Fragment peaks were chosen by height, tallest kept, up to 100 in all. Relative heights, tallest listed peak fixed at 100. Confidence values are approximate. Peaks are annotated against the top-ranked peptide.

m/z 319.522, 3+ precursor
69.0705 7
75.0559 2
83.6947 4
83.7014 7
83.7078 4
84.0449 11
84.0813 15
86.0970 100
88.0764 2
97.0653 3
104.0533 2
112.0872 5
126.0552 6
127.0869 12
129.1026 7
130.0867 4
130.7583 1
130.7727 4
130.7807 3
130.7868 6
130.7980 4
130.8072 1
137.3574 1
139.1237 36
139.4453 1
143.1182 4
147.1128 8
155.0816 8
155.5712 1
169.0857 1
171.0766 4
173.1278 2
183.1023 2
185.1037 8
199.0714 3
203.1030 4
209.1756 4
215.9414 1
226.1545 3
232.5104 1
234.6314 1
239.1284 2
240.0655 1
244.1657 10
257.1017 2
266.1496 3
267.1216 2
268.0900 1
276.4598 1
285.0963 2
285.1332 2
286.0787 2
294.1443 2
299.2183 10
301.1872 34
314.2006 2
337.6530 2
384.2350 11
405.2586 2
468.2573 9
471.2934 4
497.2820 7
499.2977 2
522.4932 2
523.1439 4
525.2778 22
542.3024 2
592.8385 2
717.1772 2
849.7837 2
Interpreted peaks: y1 = 147.1128, y2 = 244.1657, y3 = 301.1872, y5 = 471.2934, y6^2 = 314.2006, y1-18 = 129.1026, y1-17 = 130.0867, y2-18 = 226.1545, b2-18 = 199.0714, b4-18 = 468.2573, b4-18^2 = 234.6314, b5-18 = 525.2778, GP-28 internal = 127.0869, GP internal = 155.0816, RGIG internal = 384.2350, immonium E-18 = 84.0449, immonium K-17 = 84.0813, immonium L/I = 86.0970, immonium R-17 = 112.0872
Potential peptides:
- ESIRGIGPK (99%)
Mods: none | Calculated mass: 955.5451 Da | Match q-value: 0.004 | Protein: Flap endonuclease 1 (FEN1, P39748) | Organism: Homo sapiens | Precursor neutral mass: 955.544 Da

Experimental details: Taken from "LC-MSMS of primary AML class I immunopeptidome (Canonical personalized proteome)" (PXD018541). Origin (species): Homo sapiens. The sample: material: leukemic blasts; clinical group: acute myeloid leukemia; extract: MHC class I peptides. The peptides were analyzed without enzymatic digestion. Spectrometer: Q Exactive HF.